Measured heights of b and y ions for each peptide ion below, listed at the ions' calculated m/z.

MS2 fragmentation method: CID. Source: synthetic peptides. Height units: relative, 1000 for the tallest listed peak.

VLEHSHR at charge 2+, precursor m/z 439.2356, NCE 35
175.119|70 <y1>
213.160|260 <b2>
268.638|70 <y4++>
312.178|50 <y2>
333.159|160 <y5++>
342.202|60 <b3>
389.701|260 <y6++>
399.210|160 <y3>
479.261|50 <b4>
536.269|290 <y4>
566.293|30 <b5>
665.311|1000 <y5>
703.352|60 <b6>
778.395|90 <y6>

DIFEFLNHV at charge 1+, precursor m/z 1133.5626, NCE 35
369.188|90 <y3>
376.187|30 <b3>
482.272|90 <y4>
505.229|80 <b4>
629.341|180 <y5>
652.298|180 <b5>
758.383|70 <y6>
765.382|170 <b6>
879.425|90 <b7>
905.452|120 <y7>
1016.484|1000 <b8>
1018.536|180 <y8>

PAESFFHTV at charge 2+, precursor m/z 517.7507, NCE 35
169.097|310 <b2>
219.134|170 <y2>
298.140|390 <b3>
325.668|10 <y5++>
356.193|160 <y3>
369.184|30 <y6++>
385.172|250 <b4>
408.687|420 <b7++>
433.706|20 <y7++>
459.211|1000 <b8++>
469.224|130 <y8++>
503.261|260 <y4>
532.240|80 <b5>
650.330|160 <y5>
679.309|130 <b6>
737.362|410 <y6>
816.367|280 <b7>
866.404|630 <y7>
917.415|30 <b8>
937.441|210 <y8>

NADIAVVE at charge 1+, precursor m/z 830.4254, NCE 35
301.114|30 <b3>
414.198|50 <b4>
417.234|40 <y4>
485.235|220 <b5>
530.318|20 <y5>
584.304|950 <b6>
645.345|90 <y6>
683.372|1000 <b7>

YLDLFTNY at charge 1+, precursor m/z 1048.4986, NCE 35
296.124|20 <y2>
392.182|310 <b3>
397.172|80 <y3>
505.266|170 <b4>
544.240|430 <y4>
652.334|1000 <b5>
657.324|150 <y5>
753.382|740 <b6>
772.351|110 <y6>
867.425|950 <b7>
885.435|60 <y7>

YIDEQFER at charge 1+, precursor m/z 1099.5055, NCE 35
392.182|10 <b3>
451.230|20 <y3>
521.224|10 <b4>
579.289|210 <y4>
649.283|30 <b5>
708.331|1000 <y5>
796.351|20 <b6>
823.358|50 <y6>
925.394|10 <b7>
936.442|10 <y7>

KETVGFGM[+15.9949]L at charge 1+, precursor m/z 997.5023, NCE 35
336.159|50 <y3>
458.261|300 <b4>
483.227|80 <y4>
515.282|80 <b5>
540.249|320 <y5>
639.317|320 <y6>
662.351|690 <b6>
719.372|340 <b7>
740.365|460 <y7>
866.408|1000 <b8>
869.407|200 <y8>

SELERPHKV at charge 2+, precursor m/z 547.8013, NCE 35
217.082|70 <b2>
246.181|60 <y2>
318.701|10 <y5++>
330.166|30 <b3>
425.214|30 <b7++>
439.764|200 <y7++>
459.209|30 <b4>
480.293|90 <y4>
489.262|1000 <b8++>
504.285|30 <y8++>
615.310|110 <b5>
636.394|100 <y5>
765.437|60 <y6>
849.421|190 <b7>
878.521|70 <y7>

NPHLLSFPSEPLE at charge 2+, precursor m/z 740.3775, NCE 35
261.145|30 <y2>
358.197|450 <y3>
462.246|10 <b4>
487.240|30 <y4>
561.783|10 <b10++>
574.272|20 <y5>
575.330|140 <b5>
610.309|90 <b11++>
634.830|10 <y11++>
662.362|110 <b6>
666.851|430 <b12++>
671.325|1000 <y6>
683.356|30 <y12++>
809.430|560 <b7>
818.393|160 <y7>
905.425|130 <y8>
906.483|90 <b8>
993.515|40 <b9>
1018.509|10 <y9>
1122.558|770 <b10>
1332.695|10 <b12>

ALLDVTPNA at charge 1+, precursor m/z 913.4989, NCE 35
298.213|40 <b3>
301.151|180 <y3>
402.198|310 <y4>
413.239|60 <b4>
501.267|30 <y5>
512.308|60 <b5>
613.356|1000 <b6>
616.294|40 <y6>
710.408|30 <b7>
729.378|60 <y7>
824.451|80 <b8>

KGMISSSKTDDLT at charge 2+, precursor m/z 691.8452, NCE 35
317.164|25 <b3>
430.248|247 <b4>
517.280|111 <b5>
518.261|444 <b10++>
533.767|49 <y10++>
564.251|25 <y5>
575.774|543 <b11++>
604.312|86 <b6>
627.798|12 <y12++>
632.316|1000 <b12++>
779.378|37 <y7>
819.439|148 <b8>
866.410|74 <y8>
920.487|37 <b9>
953.442|210 <y9>
1035.514|123 <b10>
1066.526|49 <y10>
1150.541|74 <b11>
1197.567|25 <y11>
1254.588|123 <y12>

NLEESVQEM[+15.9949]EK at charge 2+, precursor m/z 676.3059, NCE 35
228.134|240 <b2>
276.155|30 <y2>
340.650|30 <y5++>
357.177|240 <b3>
423.191|210 <y3>
486.219|260 <b4>
552.233|460 <y4>
562.742|140 <y9++>
573.251|120 <b5>
619.284|100 <y10++>
680.292|40 <y5>
779.360|240 <y6>
800.378|190 <b7>
866.392|780 <y7>
929.421|100 <b8>
995.435|950 <y8>
1076.456|60 <b9>
1124.478|1000 <y9>
1205.499|110 <b10>